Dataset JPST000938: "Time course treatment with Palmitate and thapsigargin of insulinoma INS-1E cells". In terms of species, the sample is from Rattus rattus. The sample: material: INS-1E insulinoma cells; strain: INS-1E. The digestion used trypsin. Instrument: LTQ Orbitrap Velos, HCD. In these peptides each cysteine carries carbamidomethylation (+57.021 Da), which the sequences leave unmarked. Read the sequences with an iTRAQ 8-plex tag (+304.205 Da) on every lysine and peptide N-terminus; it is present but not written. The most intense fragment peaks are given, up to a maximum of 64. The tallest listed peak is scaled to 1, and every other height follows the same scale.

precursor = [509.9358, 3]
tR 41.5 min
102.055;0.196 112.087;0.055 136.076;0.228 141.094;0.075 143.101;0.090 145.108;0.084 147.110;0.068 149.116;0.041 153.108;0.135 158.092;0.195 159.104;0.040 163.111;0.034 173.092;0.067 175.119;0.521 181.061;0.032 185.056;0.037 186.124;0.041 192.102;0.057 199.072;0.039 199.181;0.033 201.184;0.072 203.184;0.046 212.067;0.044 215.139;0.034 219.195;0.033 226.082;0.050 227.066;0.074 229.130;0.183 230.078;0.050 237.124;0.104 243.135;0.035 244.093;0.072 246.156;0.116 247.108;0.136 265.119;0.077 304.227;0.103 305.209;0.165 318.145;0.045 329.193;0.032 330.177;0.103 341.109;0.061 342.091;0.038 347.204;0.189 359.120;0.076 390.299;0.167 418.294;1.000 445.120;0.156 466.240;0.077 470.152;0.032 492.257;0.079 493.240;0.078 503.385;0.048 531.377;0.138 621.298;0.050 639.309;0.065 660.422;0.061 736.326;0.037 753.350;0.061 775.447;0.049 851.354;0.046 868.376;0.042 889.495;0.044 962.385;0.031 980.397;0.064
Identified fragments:
- 102.06: imm(E)
- 112.09: imm(R-17)
- 136.08: imm(Y)
- 158.09: y1-17
- 173.09: int TA
- 175.12: y1
- 215.14: int IE-28
- 226.08: int NE-18
- 229.13: y2-17
- 230.08: int DN
- 237.12: int YT-28
- 243.14: int IE
- 244.09: int NE
- 246.16: y2
- 247.11: int YT-18
- 265.12: int YT
- 305.21: cleaved tag
- 329.19: y3-18
- 330.18: y3-17
- 341.11: int EDN-18
- 347.20: y3
- 359.12: int EDN
- 390.30: a1
- 418.29: b1
- 492.26: y4-18
- 493.24: y4-17
- 503.39: a2
- 531.38: b2
- 621.30: y5-18
- 639.31: y5
- 660.42: b3
- 736.33: y6-17
- 753.35: y6
- 775.45: b4
- 851.35: y7-17
- 868.38: y7
- 889.50: b5
- 980.40: y8-17
Likeliest peptide: LIEDNEYTAR
Probability correct: 80%
Other candidates: IIEDNEYTAR [15%]
The I/L forms fit the peaks equally well.
Measured neutral mass: 1526.786 Da